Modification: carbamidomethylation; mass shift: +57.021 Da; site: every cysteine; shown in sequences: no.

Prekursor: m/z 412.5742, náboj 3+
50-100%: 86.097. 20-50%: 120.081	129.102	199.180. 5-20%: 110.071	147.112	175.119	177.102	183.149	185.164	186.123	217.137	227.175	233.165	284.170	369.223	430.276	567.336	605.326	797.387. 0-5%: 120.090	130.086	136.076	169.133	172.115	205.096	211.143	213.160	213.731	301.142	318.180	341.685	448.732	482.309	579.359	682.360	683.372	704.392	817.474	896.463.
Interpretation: ILIVDDHGVVR (firm)
PTMs: none | Calculated mass: 1234.7034 Da | Matched intensity: 59% | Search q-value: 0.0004 | Measured neutral mass: 1234.701 Da | Residues the ladder does not order: G8-V10
Peaks accounted for:
- 175.119: y1
- 430.276: y4
- 567.336: y5
- 284.170: y5^2
- 682.360: y6
- 341.685: y6^2
- 797.387: y7
- 896.463: y8
- 448.732: y8^2
- 227.175: b2
- 199.180: a2
- 185.164: int IV-CO
- 213.160: int IV
- 86.097: imm. L/I
- 110.071: imm. H

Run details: This sample is of Hyphomicrobium sp. MC8b origin. The sample: strain: MC8b; material: cells; medium: mineral minimal medium; time: exponential phase; genome: PRJEB40967. Enzyme: trypsin. Tandem mass spectra were obtained on Q Exactive HF.